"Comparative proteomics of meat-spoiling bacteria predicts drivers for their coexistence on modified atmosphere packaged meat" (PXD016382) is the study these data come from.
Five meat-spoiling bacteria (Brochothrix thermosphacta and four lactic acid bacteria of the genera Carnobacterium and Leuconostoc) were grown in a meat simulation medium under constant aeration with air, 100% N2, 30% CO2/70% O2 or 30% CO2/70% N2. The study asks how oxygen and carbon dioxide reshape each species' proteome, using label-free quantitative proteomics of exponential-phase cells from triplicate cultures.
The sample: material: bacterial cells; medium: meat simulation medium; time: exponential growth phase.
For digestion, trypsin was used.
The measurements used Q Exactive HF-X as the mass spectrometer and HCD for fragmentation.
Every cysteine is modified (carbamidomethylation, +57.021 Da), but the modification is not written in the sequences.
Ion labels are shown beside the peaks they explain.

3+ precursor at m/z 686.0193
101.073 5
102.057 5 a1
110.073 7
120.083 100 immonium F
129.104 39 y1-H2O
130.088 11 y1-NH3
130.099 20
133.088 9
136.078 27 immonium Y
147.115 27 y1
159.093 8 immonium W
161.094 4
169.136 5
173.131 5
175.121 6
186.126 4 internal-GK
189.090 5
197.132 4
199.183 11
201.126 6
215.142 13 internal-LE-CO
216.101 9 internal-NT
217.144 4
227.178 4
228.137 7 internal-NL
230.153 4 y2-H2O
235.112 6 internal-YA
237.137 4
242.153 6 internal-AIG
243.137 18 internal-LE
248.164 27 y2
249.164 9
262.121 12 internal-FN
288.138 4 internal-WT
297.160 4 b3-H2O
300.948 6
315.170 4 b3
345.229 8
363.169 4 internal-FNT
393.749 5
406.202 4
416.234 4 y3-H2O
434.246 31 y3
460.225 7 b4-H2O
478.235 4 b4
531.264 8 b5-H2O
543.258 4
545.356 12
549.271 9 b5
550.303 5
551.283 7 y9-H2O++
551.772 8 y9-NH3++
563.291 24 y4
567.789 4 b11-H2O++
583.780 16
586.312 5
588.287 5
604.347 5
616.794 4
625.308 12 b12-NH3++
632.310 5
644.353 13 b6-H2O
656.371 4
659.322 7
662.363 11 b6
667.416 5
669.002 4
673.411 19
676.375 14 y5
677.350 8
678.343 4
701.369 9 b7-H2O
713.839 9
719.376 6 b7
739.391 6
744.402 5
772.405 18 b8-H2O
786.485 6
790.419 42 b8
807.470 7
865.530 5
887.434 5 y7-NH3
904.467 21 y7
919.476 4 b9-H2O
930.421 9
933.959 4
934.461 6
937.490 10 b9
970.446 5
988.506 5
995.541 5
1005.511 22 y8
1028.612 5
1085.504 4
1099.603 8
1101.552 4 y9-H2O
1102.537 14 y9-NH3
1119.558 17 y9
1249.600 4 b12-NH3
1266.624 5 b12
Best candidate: EGKYAIGAFNTNNLEWTK (99%)
Elemental formula: C93H138N24O29
Error: +14.5 ppm
Explained intensity: 67%
Protein's organism: Carnobacterium maltaromaticum